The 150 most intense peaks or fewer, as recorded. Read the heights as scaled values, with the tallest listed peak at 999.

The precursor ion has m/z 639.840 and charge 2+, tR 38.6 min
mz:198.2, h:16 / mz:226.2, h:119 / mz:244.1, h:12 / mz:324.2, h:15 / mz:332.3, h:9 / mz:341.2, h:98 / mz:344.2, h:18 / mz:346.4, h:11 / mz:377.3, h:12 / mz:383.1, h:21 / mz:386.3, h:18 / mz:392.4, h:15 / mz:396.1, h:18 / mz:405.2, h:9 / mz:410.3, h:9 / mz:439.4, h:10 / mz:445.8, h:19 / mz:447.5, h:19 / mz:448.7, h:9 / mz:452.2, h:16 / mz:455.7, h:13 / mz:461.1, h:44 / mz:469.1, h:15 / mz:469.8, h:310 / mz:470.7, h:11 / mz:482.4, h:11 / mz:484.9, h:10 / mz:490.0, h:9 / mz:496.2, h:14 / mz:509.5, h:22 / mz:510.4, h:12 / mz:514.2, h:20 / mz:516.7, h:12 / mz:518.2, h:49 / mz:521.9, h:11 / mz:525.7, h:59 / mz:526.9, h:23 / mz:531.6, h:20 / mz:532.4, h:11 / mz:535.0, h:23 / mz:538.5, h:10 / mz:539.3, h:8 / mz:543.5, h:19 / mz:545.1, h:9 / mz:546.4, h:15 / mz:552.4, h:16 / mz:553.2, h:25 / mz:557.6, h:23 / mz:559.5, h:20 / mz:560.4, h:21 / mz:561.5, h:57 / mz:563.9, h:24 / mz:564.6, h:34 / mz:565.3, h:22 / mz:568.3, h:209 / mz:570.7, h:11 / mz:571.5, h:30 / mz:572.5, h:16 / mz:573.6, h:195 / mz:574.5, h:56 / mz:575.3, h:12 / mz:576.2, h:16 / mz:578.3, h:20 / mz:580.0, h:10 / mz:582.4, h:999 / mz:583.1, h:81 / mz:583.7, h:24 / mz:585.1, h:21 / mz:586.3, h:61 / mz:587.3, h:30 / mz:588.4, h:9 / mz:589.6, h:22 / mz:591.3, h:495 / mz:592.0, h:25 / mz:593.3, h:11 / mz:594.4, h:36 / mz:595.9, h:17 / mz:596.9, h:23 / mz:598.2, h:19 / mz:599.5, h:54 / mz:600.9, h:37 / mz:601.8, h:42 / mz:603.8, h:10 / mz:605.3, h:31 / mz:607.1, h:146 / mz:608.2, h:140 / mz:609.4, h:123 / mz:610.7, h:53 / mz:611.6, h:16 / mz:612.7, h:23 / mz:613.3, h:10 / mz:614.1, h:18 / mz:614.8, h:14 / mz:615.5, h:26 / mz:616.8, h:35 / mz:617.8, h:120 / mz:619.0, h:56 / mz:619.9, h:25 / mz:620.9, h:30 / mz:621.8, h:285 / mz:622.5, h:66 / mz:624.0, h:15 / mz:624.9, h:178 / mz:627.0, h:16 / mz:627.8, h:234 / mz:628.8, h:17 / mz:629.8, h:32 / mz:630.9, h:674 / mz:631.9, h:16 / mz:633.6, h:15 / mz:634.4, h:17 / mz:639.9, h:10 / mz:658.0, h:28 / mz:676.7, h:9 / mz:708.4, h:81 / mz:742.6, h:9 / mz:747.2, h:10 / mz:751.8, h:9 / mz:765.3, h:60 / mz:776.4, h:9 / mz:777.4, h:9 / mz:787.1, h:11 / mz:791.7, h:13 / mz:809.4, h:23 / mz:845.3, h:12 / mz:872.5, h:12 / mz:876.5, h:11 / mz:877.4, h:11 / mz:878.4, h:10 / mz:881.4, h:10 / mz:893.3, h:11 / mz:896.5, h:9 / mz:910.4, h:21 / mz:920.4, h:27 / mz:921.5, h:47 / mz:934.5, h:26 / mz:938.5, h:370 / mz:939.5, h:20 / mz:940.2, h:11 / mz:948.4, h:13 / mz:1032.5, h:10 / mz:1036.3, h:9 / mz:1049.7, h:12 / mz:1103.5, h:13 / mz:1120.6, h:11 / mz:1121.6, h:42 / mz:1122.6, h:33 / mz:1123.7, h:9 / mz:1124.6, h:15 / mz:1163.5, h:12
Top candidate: (tmt)-RQGHTEPQP
ID confidence: 0.98
Could also be: n/a
PTMs: a TMT 6/10/11-plex tag on the N-terminus | Chemical formula: C51[13C]4H88N17[15N]O17 | Share of listed intensity explained: 37% | Cleavages seen: 4 of 8 | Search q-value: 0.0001 | Source protein: Cytosolic acyl coenzyme A thioester hydrolase (Acot7, Q64559) | Protein's organism: Rattus norvegicus | Stretches of unproven order: R1-Q2, G3-T5, P7-Q8
Ion assignments: 226.2 -> y2-H2O+, 341.2 -> y3+, 469.8 -> b6++, 582.4 -> b8++, 630.9 -> p-H2O++, 708.4 -> y6+ or b4+, 765.3 -> y7+, 809.4 -> b5+, 920.4 -> b6-H2O+, 921.5 -> b6-NH3+, 938.5 -> b6+, 939.5 -> b6+ isotope

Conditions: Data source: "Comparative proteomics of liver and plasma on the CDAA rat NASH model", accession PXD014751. The sample was taken from Rattus norvegicus. Sample details: strain: Han Wistar (RjHan:WI); time: 12 weeks on diet; diet: CDAA and CSAA animals mixed in one TMT plex. Proteolysis: trypsin. Note that the data were acquired on Orbitrap Fusion Lumos with CID fragmentation. The fragment scans are low resolution (about ±0.5 m/z).